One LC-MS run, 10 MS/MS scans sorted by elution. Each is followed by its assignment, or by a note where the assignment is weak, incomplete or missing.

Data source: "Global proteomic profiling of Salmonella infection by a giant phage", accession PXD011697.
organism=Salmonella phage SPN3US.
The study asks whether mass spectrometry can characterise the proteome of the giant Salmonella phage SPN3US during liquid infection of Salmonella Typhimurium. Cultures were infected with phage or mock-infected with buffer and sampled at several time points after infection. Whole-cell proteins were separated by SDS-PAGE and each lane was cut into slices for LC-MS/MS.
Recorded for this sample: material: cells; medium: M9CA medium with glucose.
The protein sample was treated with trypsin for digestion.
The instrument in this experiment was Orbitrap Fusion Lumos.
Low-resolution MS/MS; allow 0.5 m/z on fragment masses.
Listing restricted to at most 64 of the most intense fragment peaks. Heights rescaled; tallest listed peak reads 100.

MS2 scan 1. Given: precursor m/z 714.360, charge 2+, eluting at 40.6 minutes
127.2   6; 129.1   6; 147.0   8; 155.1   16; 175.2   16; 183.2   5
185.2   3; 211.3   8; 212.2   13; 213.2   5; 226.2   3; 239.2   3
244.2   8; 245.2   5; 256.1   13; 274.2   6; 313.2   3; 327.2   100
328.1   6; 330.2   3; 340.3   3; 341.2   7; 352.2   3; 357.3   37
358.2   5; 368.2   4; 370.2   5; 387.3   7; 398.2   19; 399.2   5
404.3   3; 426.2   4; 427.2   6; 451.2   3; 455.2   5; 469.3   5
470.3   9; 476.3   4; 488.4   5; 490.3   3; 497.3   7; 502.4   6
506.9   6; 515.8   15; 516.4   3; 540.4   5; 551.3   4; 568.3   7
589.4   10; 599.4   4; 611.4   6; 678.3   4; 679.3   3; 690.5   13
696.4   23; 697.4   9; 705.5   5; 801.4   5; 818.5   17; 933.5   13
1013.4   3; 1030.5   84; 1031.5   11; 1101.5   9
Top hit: [Delta:H(2)C(2)]-AGGDAPDQTTTIVR - strong
Mods: an acetaldehyde adduct on the N-terminus; Calculated monoisotopic mass: 1426.7052 Da; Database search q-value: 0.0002
Peaks accounted for: y1+ = 175.2, y2+ = 274.2, y3+ = 387.3, y4+ = 488.4, y5+ = 589.4, y6+ = 690.5, y7+ = 818.5, y8+ = 933.5, y9+ = 1030.5, y9++ = 515.8, y10+ = 1101.5, y10++ = 551.3, b2+ = 155.1, b3+ = 212.2, b4+ = 327.2, b5+ = 398.2, y2-H2O+ = 256.1, y4-H2O+ = 470.3, y7-NH3+ = 801.4, a2+ = 127.2, parent-H2O++ = 705.5, b5+ isotope = 399.2, y9+ isotope = 1031.5

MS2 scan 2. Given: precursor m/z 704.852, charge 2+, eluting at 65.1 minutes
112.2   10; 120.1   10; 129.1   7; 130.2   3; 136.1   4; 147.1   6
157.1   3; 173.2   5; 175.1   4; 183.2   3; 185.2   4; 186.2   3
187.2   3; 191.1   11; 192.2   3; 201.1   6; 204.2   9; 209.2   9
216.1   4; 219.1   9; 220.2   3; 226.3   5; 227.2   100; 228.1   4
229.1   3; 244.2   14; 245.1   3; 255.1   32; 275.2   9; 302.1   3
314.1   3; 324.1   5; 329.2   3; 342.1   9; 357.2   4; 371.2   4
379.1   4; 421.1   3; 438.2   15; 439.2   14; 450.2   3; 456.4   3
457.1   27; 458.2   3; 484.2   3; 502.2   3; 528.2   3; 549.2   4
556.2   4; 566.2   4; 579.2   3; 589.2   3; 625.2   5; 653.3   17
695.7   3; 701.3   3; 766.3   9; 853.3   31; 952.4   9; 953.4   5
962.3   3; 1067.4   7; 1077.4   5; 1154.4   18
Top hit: [Delta:H(2)C(2)]-DLSDVSLSQYAGK - strong
Mods: an acetaldehyde adduct on the N-terminus; Calculated monoisotopic mass: 1407.6882 Da; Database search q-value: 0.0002
Peaks accounted for: y1+ = 147.1, y2+ = 204.2, y3+ = 275.2, y4+ = 438.2, y5+ = 566.2, y6+ = 653.3, y7+ = 766.3, y8+ = 853.3, y9+ = 952.4, y10+ = 1067.4, y11+ = 1154.4, b2+ = 255.1, b3+ = 342.1, b4+ = 457.1, b5+ = 556.2, y1-H2O+ = 129.1, y4-NH3+ = 421.1, y5-NH3+ = 549.2, b3-H2O+ = 324.1, b6-H2O+ = 625.2, a2+ = 227.2, a3+ = 314.1, a5+ = 528.2, Y immonium = 136.1, b4+ isotope = 458.2

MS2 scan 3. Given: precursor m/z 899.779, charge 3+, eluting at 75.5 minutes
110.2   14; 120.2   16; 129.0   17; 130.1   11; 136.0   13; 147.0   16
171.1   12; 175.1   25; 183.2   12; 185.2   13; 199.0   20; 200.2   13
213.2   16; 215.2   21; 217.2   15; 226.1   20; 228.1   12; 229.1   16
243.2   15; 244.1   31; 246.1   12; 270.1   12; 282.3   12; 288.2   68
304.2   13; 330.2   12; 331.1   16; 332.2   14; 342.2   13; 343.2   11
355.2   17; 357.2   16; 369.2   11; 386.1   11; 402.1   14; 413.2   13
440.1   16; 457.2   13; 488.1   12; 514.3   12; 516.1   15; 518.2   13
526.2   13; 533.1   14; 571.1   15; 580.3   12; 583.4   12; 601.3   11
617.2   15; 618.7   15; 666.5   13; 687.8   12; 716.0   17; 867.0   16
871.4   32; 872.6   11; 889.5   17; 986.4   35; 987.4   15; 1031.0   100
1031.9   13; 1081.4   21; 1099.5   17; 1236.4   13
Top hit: VAEVSARFSLDGMPGKQM[Oxidation]SIDGDLR at M+2 - very weak / VAEVSARFSLDGM[Oxidation]PGKQMSIDGDLR at M+2 - very weak
Too few site-determining ions to place the modification firmly.
Peaks accounted for, taking the likeliest candidate: y1+ = 175.1, y2+ = 288.2, b2+ = 171.1, b5++ = 244.1, b7++ = 357.2, b12++ = 617.2, y3-NH3+ = 386.1, F immonium = 120.2

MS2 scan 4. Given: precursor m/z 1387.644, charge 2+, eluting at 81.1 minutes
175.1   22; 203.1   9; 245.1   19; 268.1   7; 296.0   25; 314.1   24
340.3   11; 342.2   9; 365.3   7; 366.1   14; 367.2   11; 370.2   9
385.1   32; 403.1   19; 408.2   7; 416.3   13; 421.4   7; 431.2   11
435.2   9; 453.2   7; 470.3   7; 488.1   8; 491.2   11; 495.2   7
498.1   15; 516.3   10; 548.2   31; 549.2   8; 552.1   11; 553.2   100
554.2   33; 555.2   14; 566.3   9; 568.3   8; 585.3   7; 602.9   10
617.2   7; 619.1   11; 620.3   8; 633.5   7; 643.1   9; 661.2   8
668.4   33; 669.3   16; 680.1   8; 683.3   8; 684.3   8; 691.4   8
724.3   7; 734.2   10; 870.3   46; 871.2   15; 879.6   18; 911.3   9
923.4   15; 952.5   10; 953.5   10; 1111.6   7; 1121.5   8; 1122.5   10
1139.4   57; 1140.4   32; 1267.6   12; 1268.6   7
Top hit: LSIMAYWSPM[Oxidation]YFKPGDSDDHQLR at M+1 - strong
Mods: oxidation on M10; Calculated monoisotopic mass: 2772.2676 Da; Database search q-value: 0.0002
Peaks accounted for: y1+ = 175.1, y3+ = 416.3, y4+ = 553.2, y5+ = 668.4, y7+ = 870.3, y10+ = 1139.4, y11+ = 1267.6, y15++ = 911.3, b3+ = 314.1, b5+ = 516.3, b8+ = 952.5, y10-H2O+ = 1121.5, y10-NH3+ = 1122.5, b5-H2O+ = 498.1, b6-H2O+ = 661.2, y4+ isotope = 554.2, y5+ isotope = 669.3, y7+ isotope = 871.2, y10+ isotope = 1140.4, y11+ isotope = 1268.6

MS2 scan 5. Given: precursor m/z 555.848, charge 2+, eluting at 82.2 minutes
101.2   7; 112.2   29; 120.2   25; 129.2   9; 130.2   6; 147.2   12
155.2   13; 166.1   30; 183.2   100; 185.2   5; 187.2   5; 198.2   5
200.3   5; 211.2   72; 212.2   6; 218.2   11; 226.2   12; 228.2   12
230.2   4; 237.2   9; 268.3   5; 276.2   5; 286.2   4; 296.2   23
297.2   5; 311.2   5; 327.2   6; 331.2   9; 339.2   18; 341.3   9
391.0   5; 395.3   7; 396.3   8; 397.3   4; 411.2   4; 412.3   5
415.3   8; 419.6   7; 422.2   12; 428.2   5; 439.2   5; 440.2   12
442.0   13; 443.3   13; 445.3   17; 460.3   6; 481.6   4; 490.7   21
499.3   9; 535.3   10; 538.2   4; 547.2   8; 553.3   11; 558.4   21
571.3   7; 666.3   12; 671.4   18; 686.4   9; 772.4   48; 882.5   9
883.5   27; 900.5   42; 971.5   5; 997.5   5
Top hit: [Delta:H(2)C(2)]-IAQTLLNLAK - moderate
Peaks accounted for: y1+ = 147.2, y2+ = 218.2, y3+ = 331.2, y4+ = 445.3, y5+ = 558.4, y6+ = 671.4, y7+ = 772.4, y8+ = 900.5, y9+ = 971.5, b2+ = 211.2, b3+ = 339.2, b4+ = 440.2, b5+ = 553.3, b6+ = 666.3, y4-NH3+ = 428.2, b4-H2O+ = 422.2, b5-H2O+ = 535.3, a1+ = 112.2, a2+ = 183.2, a3+ = 311.2, a4+ = 412.3, parent-H2O++ = 547.2

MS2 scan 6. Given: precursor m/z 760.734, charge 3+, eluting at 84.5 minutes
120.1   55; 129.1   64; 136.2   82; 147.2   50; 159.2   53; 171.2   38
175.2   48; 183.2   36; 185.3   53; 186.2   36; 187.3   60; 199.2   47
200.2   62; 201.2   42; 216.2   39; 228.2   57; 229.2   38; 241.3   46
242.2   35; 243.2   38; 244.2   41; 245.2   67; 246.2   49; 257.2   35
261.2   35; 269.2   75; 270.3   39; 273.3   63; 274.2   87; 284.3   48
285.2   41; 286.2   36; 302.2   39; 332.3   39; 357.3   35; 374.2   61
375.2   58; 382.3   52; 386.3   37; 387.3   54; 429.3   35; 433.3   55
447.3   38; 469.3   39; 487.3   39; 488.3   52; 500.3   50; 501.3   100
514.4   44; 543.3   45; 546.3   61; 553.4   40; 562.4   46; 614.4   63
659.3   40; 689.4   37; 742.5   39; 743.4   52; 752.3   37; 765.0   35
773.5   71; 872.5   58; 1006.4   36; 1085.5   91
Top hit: GPM[Oxidation]SSLYGSDALGGVVNIITK[Carbamidomethyl]K - strong
Mods: oxidation on M3 and carbamidomethylation on K21; Calculated monoisotopic mass: 2279.1831 Da; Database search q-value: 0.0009
Peaks accounted for: y1+ = 147.2, y2+ = 332.3, y3+ = 433.3, y4+ = 546.3, y5+ = 659.3, y6+ = 773.5, y7+ = 872.5, y10+ = 1085.5, y15++ = 765.0, b3+ = 302.2, b7+ = 752.3, Y immonium = 136.2

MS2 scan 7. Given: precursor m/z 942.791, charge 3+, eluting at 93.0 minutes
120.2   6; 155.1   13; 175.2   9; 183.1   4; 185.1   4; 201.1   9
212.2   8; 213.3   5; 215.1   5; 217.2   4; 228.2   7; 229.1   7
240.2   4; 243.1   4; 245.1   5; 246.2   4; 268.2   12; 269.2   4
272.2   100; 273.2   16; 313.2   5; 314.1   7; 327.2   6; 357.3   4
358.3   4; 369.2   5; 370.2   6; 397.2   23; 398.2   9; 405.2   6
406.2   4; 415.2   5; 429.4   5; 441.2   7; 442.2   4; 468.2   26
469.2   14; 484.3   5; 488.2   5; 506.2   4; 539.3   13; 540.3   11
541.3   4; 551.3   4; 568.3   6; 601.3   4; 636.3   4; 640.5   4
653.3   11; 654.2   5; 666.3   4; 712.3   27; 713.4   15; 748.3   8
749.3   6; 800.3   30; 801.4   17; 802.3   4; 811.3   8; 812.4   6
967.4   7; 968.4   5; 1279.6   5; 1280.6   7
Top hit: [Delta:H(2)C(2)]-AGIEAANFPFC[Carbamidomethyl]TIEPNTGVVPMPDPR - strong
Mods: an acetaldehyde adduct on the N-terminus and carbamidomethylation on C11; Calculated monoisotopic mass: 2825.3517 Da; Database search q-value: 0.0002
Peaks accounted for: y1+ = 175.2, y2+ = 272.2, y4+ = 484.3, y6+ = 712.3, y7+ = 811.3, y9+ = 967.4, y12+ = 1279.6, b2+ = 155.1, b3+ = 268.2, b4+ = 397.2, b5+ = 468.2, b6+ = 539.3, b7+ = 653.3, b8+ = 800.3, y3-NH3+ = 370.2, b7-NH3+ = 636.3, a3+ = 240.2, F immonium = 120.2, b4+ isotope = 398.2, b7+ isotope = 654.2, y6+ isotope = 713.4, b8+ isotope = 801.4, y9+ isotope = 968.4

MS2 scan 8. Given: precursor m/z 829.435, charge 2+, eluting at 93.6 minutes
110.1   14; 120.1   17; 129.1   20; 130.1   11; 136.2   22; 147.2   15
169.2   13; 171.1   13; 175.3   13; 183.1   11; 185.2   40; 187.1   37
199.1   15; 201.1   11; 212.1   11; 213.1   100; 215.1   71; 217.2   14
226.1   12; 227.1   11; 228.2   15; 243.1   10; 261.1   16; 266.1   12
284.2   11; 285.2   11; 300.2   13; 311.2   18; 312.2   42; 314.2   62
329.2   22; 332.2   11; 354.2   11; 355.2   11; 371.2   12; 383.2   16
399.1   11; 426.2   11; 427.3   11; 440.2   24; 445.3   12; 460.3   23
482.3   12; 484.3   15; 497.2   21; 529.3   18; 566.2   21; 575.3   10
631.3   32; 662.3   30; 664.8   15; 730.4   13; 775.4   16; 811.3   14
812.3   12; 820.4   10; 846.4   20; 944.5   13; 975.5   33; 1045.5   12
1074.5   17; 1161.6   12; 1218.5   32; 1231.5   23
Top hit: [Delta:H(2)C(2)]-ADVQGSVEAISDSLLK - strong
Mods: an acetaldehyde adduct on the N-terminus; Calculated monoisotopic mass: 1656.8570 Da; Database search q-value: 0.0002
Peaks accounted for: y1+ = 147.2, y4+ = 460.3, y5+ = 575.3, y6+ = 662.3, y7+ = 775.4, y8+ = 846.4, y9+ = 975.5, y10+ = 1074.5, y11+ = 1161.6, y12+ = 1218.5, b2+ = 213.1, b3+ = 312.2, b4+ = 440.2, b5+ = 497.2, y1-H2O+ = 129.1, y2-NH3+ = 243.1, b6-H2O+ = 566.2, a2+ = 185.2, a3+ = 284.2, parent-H2O++ = 820.4

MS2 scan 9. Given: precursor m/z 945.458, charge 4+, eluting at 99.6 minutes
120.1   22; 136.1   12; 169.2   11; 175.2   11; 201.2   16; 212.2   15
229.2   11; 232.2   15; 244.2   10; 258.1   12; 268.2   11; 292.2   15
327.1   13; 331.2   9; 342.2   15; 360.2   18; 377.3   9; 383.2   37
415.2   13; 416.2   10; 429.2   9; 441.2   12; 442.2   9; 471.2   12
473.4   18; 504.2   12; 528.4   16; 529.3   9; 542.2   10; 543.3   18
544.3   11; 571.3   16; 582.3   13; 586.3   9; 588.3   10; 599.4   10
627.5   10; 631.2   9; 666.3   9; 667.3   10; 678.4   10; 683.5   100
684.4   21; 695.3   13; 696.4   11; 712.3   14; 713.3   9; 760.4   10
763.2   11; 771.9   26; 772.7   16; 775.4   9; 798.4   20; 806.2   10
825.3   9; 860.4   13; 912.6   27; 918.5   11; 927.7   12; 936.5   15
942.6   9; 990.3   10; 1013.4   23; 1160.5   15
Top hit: NPDNFFAENEQAAFHPGHIVPGIDFTNDPLLQGR at M+1 - very strong
Mods: none; Calculated monoisotopic mass: 3776.7972 Da; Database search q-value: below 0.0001
Peaks accounted for: y1+ = 175.2, y2+ = 232.2, y3+ = 360.2, y4+ = 473.4, y5+ = 586.3, y6+ = 683.5, y7+ = 798.4, y8+ = 912.6, y9+ = 1013.4, b2+ = 212.2, b3+ = 327.1, b4+ = 441.2, b5+ = 588.3, b5-NH3+ = 571.3, y3-H2O+ or y6++ = 342.2, b10-H2O+ or y10+ = 1160.5, F immonium = 120.1, y6+ isotope = 684.4

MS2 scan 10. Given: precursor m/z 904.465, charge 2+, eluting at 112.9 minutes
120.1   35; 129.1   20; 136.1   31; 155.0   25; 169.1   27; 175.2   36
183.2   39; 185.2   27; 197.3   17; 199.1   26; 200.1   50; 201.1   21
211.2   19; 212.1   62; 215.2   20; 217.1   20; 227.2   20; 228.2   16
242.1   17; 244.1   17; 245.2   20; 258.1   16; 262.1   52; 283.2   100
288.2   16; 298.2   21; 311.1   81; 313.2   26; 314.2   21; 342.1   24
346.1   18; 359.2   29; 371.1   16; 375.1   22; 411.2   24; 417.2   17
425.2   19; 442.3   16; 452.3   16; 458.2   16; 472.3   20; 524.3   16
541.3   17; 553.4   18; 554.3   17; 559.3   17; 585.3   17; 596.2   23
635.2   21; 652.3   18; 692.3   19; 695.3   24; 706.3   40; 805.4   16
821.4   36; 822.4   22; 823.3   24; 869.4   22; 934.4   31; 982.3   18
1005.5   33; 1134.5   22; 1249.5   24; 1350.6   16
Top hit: [Delta:H(2)C(2)]-AGGVFTDEAIDAYIALR - strong
Mods: an acetaldehyde adduct on the N-terminus; Calculated monoisotopic mass: 1806.9152 Da; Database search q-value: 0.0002
Peaks accounted for: y1+ = 175.2, y2+ = 288.2, y3+ = 359.2, y4+ = 472.3, y5+ = 635.2, y6+ = 706.3, y7+ = 821.4, y8+ = 934.4, y9+ = 1005.5, y10+ = 1134.5, y11+ = 1249.5, y12+ = 1350.6, b2+ = 155.0, b3+ = 212.1, b4+ = 311.1, b5+ = 458.2, b6+ = 559.3, y3-NH3+ = 342.1, b6-H2O+ = 541.3, a4+ = 283.2, F immonium = 120.1, Y immonium = 136.1, y7+ isotope = 822.4